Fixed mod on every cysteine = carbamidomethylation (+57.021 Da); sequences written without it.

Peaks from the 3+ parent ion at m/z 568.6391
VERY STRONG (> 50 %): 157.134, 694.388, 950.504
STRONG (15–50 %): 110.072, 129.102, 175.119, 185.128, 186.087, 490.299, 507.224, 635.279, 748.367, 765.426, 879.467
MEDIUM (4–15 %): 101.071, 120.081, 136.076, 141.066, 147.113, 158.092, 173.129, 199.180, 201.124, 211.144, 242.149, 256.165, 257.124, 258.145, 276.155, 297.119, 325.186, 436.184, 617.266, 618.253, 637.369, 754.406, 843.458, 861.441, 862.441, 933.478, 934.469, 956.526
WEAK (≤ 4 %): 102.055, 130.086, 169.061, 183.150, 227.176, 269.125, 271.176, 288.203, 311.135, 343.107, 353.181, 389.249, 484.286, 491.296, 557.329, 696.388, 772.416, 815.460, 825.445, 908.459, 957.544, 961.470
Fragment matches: y4 = 507.224; y1-H2O = 129.102; y5 = 635.279; y6 = 748.367; y5-NH3 = 618.253; y3 = 436.184; b9 = 843.458; y1 = 147.113; b10 = 956.526; Q immonium = 101.071; b8-H2O = 754.406; y5-H2O = 617.266; b2-NH3 = 211.144; y2 = 276.155; y7 = 861.441; y2-H2O = 258.145; b8 = 772.416; b5 = 557.329; b9-H2O = 825.445; E immonium = 102.055; y1-NH3 = 130.086; a9 = 815.460
Plausible peptides:
1) KVSIEAGSALIQACEK (0.99)
Elemental formula: C72H126N20O25S
Precursor mass error: +1.8 ppm
Share of listed intensity explained: 24%
Cleavages seen: 9 of 15
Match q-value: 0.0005
Protein: NADH-ubiquinone oxidoreductase 78 kDa subunit, mitochondrial (nuo78, P24918)
Location: 44-59
Protein's organism: Neurospora crassa
Neutral mass: 1702.895 Da

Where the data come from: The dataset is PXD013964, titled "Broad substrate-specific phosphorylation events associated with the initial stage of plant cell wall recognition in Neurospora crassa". Organism: Neurospora crassa. Conditions of this sample: strain: FGSC 2489; genotype: wild type; medium: Vogel's salts, pre-grown on 2% sucrose; treatment: glucomannodextrins; dose: 2 mM; time: 2 minute. Digestion of the proteins employed trypsin. Instrument for these spectra: Q Exactive.